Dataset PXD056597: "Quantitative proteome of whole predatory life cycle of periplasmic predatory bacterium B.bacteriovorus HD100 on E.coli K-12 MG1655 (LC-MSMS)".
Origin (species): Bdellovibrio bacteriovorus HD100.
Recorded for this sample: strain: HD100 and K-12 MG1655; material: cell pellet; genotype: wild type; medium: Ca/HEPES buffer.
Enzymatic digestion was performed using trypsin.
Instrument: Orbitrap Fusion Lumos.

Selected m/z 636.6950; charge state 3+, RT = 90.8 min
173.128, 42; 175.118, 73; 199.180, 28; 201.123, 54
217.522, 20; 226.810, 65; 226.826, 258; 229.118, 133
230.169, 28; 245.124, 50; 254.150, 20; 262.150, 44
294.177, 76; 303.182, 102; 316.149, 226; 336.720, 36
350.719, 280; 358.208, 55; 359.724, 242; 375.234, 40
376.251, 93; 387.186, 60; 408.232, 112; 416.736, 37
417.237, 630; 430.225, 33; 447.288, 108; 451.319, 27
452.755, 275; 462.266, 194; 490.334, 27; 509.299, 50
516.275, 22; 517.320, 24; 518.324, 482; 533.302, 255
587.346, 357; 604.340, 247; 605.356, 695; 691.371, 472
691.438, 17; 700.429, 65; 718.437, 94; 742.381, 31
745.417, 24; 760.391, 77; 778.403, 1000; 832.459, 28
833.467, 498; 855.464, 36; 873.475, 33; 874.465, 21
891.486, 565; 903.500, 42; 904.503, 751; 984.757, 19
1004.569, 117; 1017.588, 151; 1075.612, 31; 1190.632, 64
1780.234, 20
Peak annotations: 175.118 is y1; 262.150 is y2; 375.234 is y3; 462.266 is y4; 533.302 is y5; 604.340 is y6; 691.371 is y7; 778.403 is y8; 891.486 is y9; 1004.569 is y10; 1075.612 is y11; 1190.632 is y12; 376.251 is b1; 447.288 is b2; 518.324 is b3; 605.356 is b4; 718.437 is b5; 833.467 is b6; 904.503 is b7; 1017.588 is b8; 245.124 is y2-NH3; 358.208 is y3-NH3; 516.275 is y5-NH3; 760.391 is y8-H2O; 873.475 is y9-H2O; 874.465 is y9-NH3; 587.346 is b4-H2O; 700.429 is b5-H2O; 490.334 is a3; 173.128 is SI-CO internal; 201.123 is SI internal; 229.118 is ID internal; 316.149 is SID internal; 387.186 is ASID internal
Candidate: (+304.21)-AAASIDALLSSAASLSR - 0.99
Chemical formula: C75[13C]7H143N21[15N]2O28; Monoisotopic mass: 1907.0648 Da; Mass error: -0.9 ppm; Share of listed intensity explained: 74%; Backbone bonds with an ion: 16 of 16; Species: Bdellovibrio bacteriovorus; Order taken from the database: none